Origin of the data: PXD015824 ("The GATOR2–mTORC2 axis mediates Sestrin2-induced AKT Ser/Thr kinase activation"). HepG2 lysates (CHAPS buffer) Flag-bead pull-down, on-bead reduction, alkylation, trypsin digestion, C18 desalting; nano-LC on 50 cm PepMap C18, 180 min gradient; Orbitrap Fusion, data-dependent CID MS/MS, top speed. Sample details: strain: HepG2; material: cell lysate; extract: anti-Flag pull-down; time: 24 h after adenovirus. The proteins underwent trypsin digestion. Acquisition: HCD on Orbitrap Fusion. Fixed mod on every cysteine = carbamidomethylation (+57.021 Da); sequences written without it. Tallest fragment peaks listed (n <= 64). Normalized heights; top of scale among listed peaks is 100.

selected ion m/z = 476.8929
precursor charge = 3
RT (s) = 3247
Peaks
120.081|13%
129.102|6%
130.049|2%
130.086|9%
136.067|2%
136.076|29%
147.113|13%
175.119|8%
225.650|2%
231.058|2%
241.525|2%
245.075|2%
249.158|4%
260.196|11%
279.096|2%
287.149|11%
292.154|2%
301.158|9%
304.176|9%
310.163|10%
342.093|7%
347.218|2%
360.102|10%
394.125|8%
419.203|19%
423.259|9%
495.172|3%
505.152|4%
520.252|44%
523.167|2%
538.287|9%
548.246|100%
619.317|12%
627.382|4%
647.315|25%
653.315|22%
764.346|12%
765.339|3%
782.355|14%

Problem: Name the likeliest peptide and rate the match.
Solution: FRDEVEDDYIK [99%]

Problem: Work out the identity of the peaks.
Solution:
* 147.113 = y1
* 260.196 = y2
* 423.259 = y3
* 538.287 = y4
* 653.315 = y5
* 782.355 = y6
* 304.176 = b2
* 419.203 = b3
* 548.246 = b4
* 647.315 = b5
* 129.102 = y1-H2O
* 130.086 = y1-NH3
* 764.346 = y6-H2O
* 287.149 = b2-NH3
* 520.252 = a4
* 619.317 = a5
* 245.075 = int DE
* 279.096 = int DY
* 342.093 = int EDD-H2O
* 360.102 = int EDD
* 394.125 = int DDY
* 523.167 = int EDDY
* 120.081 = imm. F
* 136.076 = imm. Y